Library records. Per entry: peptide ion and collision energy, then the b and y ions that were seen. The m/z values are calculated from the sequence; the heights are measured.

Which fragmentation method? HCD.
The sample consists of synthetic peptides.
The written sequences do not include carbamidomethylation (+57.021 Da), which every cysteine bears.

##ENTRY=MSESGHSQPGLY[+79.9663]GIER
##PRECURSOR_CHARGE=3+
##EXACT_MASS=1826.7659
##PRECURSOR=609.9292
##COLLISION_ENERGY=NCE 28
|m/z (Th)|Int.|ion|
|-----|-----|-----|
|175.119|70|y_1|
|219.080|150|b_2|
|304.162|30|y_2|
|415.694|70|y_6++|
|422.666|10|b_8++|
|474.267|130|y_4|
|492.731|839|y_8++|
|499.703|40|b_10++|
|629.235|40|b_6|
|668.806|60|y_11++|
|697.317|80|y_12++|
|716.267|10|b_7|
|717.297|290|y_5|
|740.833|230|y_13++|
|805.354|250|y_14++|
|830.381|100|y_6|
|844.325|190|b_8|
|848.870|999|y_15++|
|887.402|180|y_7|
|984.455|669|y_8|
|998.400|70|b_10|
|1112.514|20|y_9|
|1199.546|110|y_10|
END

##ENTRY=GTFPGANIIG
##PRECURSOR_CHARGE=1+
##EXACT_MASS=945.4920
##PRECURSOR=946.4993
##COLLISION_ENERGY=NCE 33
|m/z (Th)|Int.|ion|
|-----|-----|-----|
|189.123|50|y_2|
|531.256|110|b_6|
|641.362|999|y_7|
|645.299|130|b_7|
|758.383|220|b_8|
|788.430|150|y_8|
|871.467|40|b_9|
END

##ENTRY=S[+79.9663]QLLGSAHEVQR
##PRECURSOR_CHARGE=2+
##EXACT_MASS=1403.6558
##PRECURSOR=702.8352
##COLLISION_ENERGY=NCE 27
|m/z (Th)|Int.|ion|
|-----|-----|-----|
|175.119|60|y_1|
|296.064|210|b_2|
|303.178|50|y_2|
|402.246|70|y_3|
|409.148|400|b_3|
|442.223|100|y_8++|
|498.765|190|y_9++|
|522.232|40|b_4|
|531.289|110|y_4|
|555.307|270|y_10++|
|619.336|60|y_11++|
|668.347|180|y_5|
|739.385|140|y_6|
|826.417|170|y_7|
|874.382|20|b_8|
|883.438|999|y_8|
|996.522|559|y_9|
|1003.424|30|b_9|
|1109.606|80|y_10|
END

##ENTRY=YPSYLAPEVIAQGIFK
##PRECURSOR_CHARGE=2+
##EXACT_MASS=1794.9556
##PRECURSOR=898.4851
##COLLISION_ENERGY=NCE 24
|m/z (Th)|Int.|ion|
|-----|-----|-----|
|147.113|10|y_1|
|261.123|80|b_2|
|294.181|70|y_2|
|348.155|110|b_3|
|464.287|40|y_4|
|511.219|90|b_4|
|551.319|40|y_10++|
|592.345|30|y_5|
|624.303|230|b_5|
|663.382|70|y_6|
|695.340|539|b_6|
|776.466|50|y_7|
|816.953|120|y_15++|
|875.535|30|y_8|
|921.435|10|b_8|
|1004.578|10|y_9|
|1020.504|20|b_9|
|1101.630|999|y_10|
|1133.588|40|b_10|
|1172.667|430|y_11|
|1204.625|10|b_11|
|1285.751|170|y_12|
|1332.683|10|b_12|
|1448.815|40|y_13|
|1502.789|20|b_14|
|1535.847|60|y_14|
END

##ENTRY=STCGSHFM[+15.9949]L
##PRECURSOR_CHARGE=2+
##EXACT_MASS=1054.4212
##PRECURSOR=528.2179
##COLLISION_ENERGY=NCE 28
|m/z (Th)|Int.|ion|
|-----|-----|-----|
|132.102|90|y_1|
|189.087|490|b_2|
|279.137|80|y_2|
|349.118|20|b_3|
|406.139|10|b_4|
|426.206|70|y_3|
|434.178|440|y_7++|
|462.671|70|b_8++|
|484.702|170|y_8++|
|563.265|80|y_4|
|630.230|40|b_6|
|650.297|80|y_5|
|707.318|549|y_6|
|777.298|50|b_7|
|867.349|999|y_7|
|924.334|70|b_8|
|968.396|30|y_8|
END

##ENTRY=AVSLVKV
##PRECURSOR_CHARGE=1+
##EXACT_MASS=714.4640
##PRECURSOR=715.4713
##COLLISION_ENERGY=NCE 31
|m/z (Th)|Int.|ion|
|-----|-----|-----|
|171.113|144|b_2|
|246.181|679|y_2|
|258.145|494|b_3|
|345.250|288|y_3|
|371.229|999|b_4|
|458.334|62|y_4|
|470.297|422|b_5|
|545.366|165|y_5|
END

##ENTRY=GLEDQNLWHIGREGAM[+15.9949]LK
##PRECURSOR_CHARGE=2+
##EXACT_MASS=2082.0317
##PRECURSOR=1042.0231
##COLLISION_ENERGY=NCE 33
|m/z (Th)|Int.|ion|
|-----|-----|-----|
|147.113|53|y_1|
|171.113|105|b_2|
|260.197|105|y_2|
|300.155|53|b_3|
|415.182|53|b_4|
|535.291|105|y_5|
|543.241|158|b_5|
|657.284|158|b_6|
|770.368|421|b_7|
|770.906|210|y_13++|
|820.435|105|y_7|
|834.936|473|y_14++|
|838.911|210|b_15++|
|877.456|999|y_8|
|892.449|263|y_15++|
|912.428|526|b_16++|
|956.447|263|b_8|
|956.970|210|y_16++|
|968.970|210|b_17++|
|990.540|579|y_9|
|1093.506|789|b_9|
|1127.599|736|y_10|
|1206.590|579|b_10|
|1263.612|105|b_11|
|1313.678|631|y_11|
END

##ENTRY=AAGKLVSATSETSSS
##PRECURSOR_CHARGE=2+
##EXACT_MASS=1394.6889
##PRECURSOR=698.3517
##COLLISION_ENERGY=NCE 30
|m/z (Th)|Int.|ion|
|-----|-----|-----|
|106.050|100|y_1|
|143.081|160|b_2|
|193.082|639|y_2|
|280.114|210|y_3|
|328.198|170|b_4|
|381.162|430|y_4|
|400.237|60|b_9++|
|441.282|410|b_5|
|508.275|180|b_11++|
|540.350|999|b_6|
|558.798|290|b_12++|
|597.236|110|y_6|
|627.382|360|b_7|
|645.830|50|b_14++|
|698.284|300|y_7|
|698.420|589|b_8|
|799.467|410|b_9|
|856.353|130|y_9|
|886.499|190|b_10|
|1015.542|460|b_11|
|1116.589|280|b_12|
|1203.622|100|b_13|
|1253.622|60|y_13|
END

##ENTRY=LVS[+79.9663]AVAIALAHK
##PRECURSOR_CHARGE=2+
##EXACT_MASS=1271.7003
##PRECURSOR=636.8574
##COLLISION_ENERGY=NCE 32
|m/z (Th)|Int.|ion|
|-----|-----|-----|
|147.113|90|y_1|
|213.160|240|b_2|
|284.172|240|y_2|
|355.209|170|y_3|
|362.229|10|y_7++|
|380.158|110|b_3|
|411.763|30|y_8++|
|451.195|60|b_4|
|468.293|140|y_4|
|530.781|40|y_10++|
|539.330|410|y_5|
|550.264|50|b_5|
|621.301|30|b_6|
|652.414|350|y_6|
|723.451|999|y_7|
|822.520|400|y_8|
|893.557|140|y_9|
|1060.555|270|y_10|
END